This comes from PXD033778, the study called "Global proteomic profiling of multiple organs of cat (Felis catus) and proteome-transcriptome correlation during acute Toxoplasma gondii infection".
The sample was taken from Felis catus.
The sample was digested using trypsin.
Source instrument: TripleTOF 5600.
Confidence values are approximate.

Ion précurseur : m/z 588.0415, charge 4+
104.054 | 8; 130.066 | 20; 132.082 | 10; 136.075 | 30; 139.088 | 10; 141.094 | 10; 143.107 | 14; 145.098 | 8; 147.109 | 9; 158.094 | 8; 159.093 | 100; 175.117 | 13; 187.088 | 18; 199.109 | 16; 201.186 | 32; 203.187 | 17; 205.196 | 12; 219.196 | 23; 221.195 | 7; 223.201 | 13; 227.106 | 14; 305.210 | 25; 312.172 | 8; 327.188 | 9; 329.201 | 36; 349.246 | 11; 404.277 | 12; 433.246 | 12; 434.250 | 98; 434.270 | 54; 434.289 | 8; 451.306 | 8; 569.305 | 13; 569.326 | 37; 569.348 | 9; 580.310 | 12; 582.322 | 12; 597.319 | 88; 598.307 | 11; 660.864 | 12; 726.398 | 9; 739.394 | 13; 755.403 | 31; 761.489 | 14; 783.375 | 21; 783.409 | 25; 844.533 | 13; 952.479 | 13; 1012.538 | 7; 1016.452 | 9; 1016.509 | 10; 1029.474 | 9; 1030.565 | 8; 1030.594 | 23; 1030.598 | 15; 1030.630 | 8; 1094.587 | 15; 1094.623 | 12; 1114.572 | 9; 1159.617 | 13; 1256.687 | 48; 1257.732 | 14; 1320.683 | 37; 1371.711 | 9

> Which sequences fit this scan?
[iTRAQ8plex]-EYWMDPEGEM[Oxidation]K[iTRAQ8plex]PGR (99%)

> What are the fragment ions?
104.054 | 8 [imm. M]; 130.066 | 20 [none]; 132.082 | 10 [none]; 136.075 | 30 [imm. Y]; 139.088 | 10 [none]; 141.094 | 10 [none]; 143.107 | 14 [none]; 145.098 | 8 [none]; 147.109 | 9 [none]; 158.094 | 8 [y1-NH3]; 159.093 | 100 [imm. W]; 175.117 | 13 [y1]; 187.088 | 18 [none]; 199.109 | 16 [none]; 201.186 | 32 [none]; 203.187 | 17 [none]; 205.196 | 12 [none]; 219.196 | 23 [none]; 221.195 | 7 [none]; 223.201 | 13 [none]; 227.106 | 14 [none]; 305.210 | 25 [intact tag]; 312.172 | 8 [y3-NH3]; 327.188 | 9 [none]; 329.201 | 36 [none]; 349.246 | 11 [none]; 404.277 | 12 [none]; 433.246 | 12 [none]; 434.250 | 98 [b1]; 434.270 | 54 [none]; 434.289 | 8 [none]; 451.306 | 8 [none]; 569.305 | 13 [none]; 569.326 | 37 [a2]; 569.348 | 9 [none]; 580.310 | 12 [none]; 582.322 | 12 [none]; 597.319 | 88 [b2]; 598.307 | 11 [none]; 660.864 | 12 [none]; 726.398 | 9 [none]; 739.394 | 13 [none]; 755.403 | 31 [a3]; 761.489 | 14 [y4]; 783.375 | 21 [none]; 783.409 | 25 [b3]; 844.533 | 13 [none]; 952.479 | 13 [none]; 1012.538 | 7 [none]; 1016.452 | 9 [none]; 1016.509 | 10 [none]; 1029.474 | 9 [b5]; 1030.565 | 8 [none]; 1030.594 | 23 [y7-CH4SO]; 1030.598 | 15 [none]; 1030.630 | 8 [none]; 1094.587 | 15 [y7]; 1094.623 | 12 [none]; 1114.572 | 9 [none]; 1159.617 | 13 [none]; 1256.687 | 48 [y9-CH4SO]; 1257.732 | 14 [none]; 1320.683 | 37 [y9]; 1371.711 | 9 [y10-CH4SO]

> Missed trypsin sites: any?
It has none.

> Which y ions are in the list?
y1, y4, y7 and y9.